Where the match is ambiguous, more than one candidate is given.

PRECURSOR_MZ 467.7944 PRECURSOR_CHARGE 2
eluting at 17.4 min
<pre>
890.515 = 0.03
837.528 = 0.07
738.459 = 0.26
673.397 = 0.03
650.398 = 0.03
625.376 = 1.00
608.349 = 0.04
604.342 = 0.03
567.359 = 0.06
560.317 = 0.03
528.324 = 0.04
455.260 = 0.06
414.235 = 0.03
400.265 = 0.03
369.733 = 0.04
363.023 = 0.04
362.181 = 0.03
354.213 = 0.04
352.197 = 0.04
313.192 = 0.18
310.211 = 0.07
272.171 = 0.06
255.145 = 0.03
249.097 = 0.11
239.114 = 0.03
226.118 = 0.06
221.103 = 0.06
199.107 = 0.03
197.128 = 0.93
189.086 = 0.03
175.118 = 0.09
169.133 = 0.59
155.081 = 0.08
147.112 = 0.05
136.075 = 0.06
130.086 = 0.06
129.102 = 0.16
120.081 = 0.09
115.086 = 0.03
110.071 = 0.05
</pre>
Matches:
1) PVIPQKPR (99%)
Mass error: -1.9 ppm | Share of listed intensity explained: 74% | Precursor neutral mass: 933.574 Da
Peak annotations:
<pre>
890.515 = 0.03 none
837.528 = 0.07 y7
738.459 = 0.26 y6
673.397 = 0.03 none
650.398 = 0.03 none
625.376 = 1.00 y5
608.349 = 0.04 y5-17
604.342 = 0.03 none
567.359 = 0.06 none
560.317 = 0.03 none
528.324 = 0.04 y4
455.260 = 0.06 none
414.235 = 0.03 none
400.265 = 0.03 y3
369.733 = 0.04 y6^2+
363.023 = 0.04 none
362.181 = 0.03 none
354.213 = 0.04 internal-PQK
352.197 = 0.04 none
313.192 = 0.18 y5^2+
310.211 = 0.07 b3
272.171 = 0.06 y2
255.145 = 0.03 y2-17
249.097 = 0.11 none
239.114 = 0.03 none
226.118 = 0.06 internal-PQ
221.103 = 0.06 none
199.107 = 0.03 none
197.128 = 0.93 b2
189.086 = 0.03 none
175.118 = 0.09 y1
169.133 = 0.59 a2
155.081 = 0.08 none
147.112 = 0.05 none
136.075 = 0.06 none
130.086 = 0.06 none
129.102 = 0.16 none
120.081 = 0.09 none
115.086 = 0.03 none
110.071 = 0.05 none
</pre>

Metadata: The sample was sourced from Homo sapiens. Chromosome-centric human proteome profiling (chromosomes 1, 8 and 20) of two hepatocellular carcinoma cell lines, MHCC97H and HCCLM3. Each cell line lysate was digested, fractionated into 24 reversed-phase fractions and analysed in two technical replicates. Sample details: run type: fraction series; strain: MHCC97H; material: cells; health: hepatocellular carcinoma; method: Q Exactive, data-dependent LC-MS/MS. Fragmentation mode: HCD.